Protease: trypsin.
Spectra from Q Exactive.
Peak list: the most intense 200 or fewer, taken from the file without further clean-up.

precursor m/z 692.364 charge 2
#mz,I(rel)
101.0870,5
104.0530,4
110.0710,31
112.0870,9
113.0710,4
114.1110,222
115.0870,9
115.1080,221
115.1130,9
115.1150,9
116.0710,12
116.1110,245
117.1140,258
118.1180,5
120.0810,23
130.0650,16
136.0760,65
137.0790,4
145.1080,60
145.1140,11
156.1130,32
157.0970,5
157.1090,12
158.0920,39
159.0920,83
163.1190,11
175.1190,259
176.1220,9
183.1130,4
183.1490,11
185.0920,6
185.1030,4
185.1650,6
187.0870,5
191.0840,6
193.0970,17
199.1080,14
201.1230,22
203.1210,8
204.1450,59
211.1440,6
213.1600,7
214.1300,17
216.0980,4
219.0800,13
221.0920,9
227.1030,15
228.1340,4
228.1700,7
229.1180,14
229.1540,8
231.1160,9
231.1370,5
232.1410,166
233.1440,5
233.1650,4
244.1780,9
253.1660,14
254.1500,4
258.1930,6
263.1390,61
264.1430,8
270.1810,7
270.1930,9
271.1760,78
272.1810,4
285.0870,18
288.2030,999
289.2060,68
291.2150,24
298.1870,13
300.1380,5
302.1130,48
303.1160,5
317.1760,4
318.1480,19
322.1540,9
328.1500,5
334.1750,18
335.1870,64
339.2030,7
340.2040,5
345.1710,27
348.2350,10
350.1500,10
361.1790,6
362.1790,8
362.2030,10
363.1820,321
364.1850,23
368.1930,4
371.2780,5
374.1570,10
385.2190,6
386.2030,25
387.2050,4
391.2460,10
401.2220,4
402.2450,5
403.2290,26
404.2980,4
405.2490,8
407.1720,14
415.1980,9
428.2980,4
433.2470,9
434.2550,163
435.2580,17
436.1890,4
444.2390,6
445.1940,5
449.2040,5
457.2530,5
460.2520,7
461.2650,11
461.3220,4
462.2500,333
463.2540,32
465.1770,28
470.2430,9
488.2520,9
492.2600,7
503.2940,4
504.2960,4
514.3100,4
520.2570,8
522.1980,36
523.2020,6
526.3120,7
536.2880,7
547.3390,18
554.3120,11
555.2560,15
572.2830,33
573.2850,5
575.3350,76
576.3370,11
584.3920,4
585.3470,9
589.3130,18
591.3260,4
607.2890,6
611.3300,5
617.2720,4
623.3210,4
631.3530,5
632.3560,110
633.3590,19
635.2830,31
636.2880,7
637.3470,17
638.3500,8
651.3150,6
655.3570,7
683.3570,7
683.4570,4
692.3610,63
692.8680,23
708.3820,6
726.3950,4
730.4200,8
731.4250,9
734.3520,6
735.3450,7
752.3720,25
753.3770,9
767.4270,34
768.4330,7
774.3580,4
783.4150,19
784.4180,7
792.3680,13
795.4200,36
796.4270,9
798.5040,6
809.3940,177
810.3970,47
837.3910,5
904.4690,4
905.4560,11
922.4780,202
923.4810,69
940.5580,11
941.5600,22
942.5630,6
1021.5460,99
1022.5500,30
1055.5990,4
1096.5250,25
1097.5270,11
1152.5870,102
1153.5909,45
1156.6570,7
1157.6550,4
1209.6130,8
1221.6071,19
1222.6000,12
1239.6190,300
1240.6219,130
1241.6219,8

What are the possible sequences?
[iTRAQ4plex]-SMVLGYWDIR
Confidence in the match: 0.99

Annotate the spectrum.
m/z 104.05: M immonium
m/z 112.09: R-NH3 immonium
m/z 114.11: reporter
m/z 115.11: reporter
m/z 115.11: reporter
m/z 115.12: reporter
m/z 116.11: reporter
m/z 117.11: reporter
m/z 118.12: reporter 13C
m/z 136.08: Y immonium
m/z 137.08: Y immonium 13C
m/z 145.11: intact tag
m/z 157.11: y1-H2O
m/z 158.09: y1-NH3
m/z 159.09: W immonium
m/z 175.12: y1
m/z 176.12: y1 13C
m/z 185.17: int(VL-CO)
m/z 193.10: int(GY-CO)
m/z 201.12: int(DI-CO)
m/z 203.12: int(MV-CO)
m/z 204.15: a1
m/z 213.16: int(VL)
m/z 221.09: int(GY)
m/z 229.12: int(DI)
m/z 231.12: int(MV)
m/z 232.14: b1
m/z 233.14: b1 13C
m/z 270.18: int(VLG)
m/z 270.19: y2-H2O
m/z 271.18: y2-NH3
m/z 272.18: y2-NH3 13C
m/z 288.20: y2
m/z 289.21: y2 13C
m/z 302.11: int(WD)
m/z 303.12: int(WD) 13C
m/z 322.15: int(YW-CO)
m/z 334.18: int(LGY)
m/z 335.19: a2
m/z 345.17: b2-H2O
m/z 350.15: int(YW)
m/z 363.18: b2
m/z 364.19: b2 13C
m/z 385.22: y3-H2O
m/z 386.20: y3-NH3
m/z 387.21: y3-NH3 13C
m/z 401.22: int(MVLG)
m/z 403.23: y3
m/z 407.17: int(GYW)
m/z 415.20: int(WDI)
m/z 433.25: int(VLGY)
m/z 434.26: a3
m/z 435.26: a3 13C
m/z 444.24: b3-H2O
m/z 462.25: b3
m/z 463.25: b3 13C
m/z 465.18: int(YWD)
m/z 520.26: int(LGYW)
m/z 522.20: int(GYWD)
m/z 523.20: int(GYWD) 13C
m/z 547.34: a4
m/z 572.28: y4-NH3
m/z 573.29: y4-NH3 13C
m/z 575.34: b4
m/z 576.34: b4 13C
m/z 589.31: y4
m/z 632.36: b5
m/z 633.36: b5 13C
m/z 683.36: prec-H2O++
m/z 692.36: prec++
m/z 692.87: prec++ 13C
m/z 735.35: y5-NH3
m/z 752.37: y5
m/z 753.38: y5 13C
m/z 767.43: a6
m/z 768.43: a6 13C
m/z 792.37: y6-NH3
m/z 795.42: b6
m/z 796.43: b6 13C
m/z 809.39: y6
m/z 810.40: y6 13C
m/z 904.47: y7-H2O
m/z 905.46: y7-NH3
m/z 922.48: y7
m/z 923.48: y7 13C
m/z 1021.55: y8
m/z 1022.55: y8 13C
m/z 1096.53: b8
m/z 1097.53: b8 13C
m/z 1152.59: y9
m/z 1153.59: y9 13C
m/z 1209.61: b9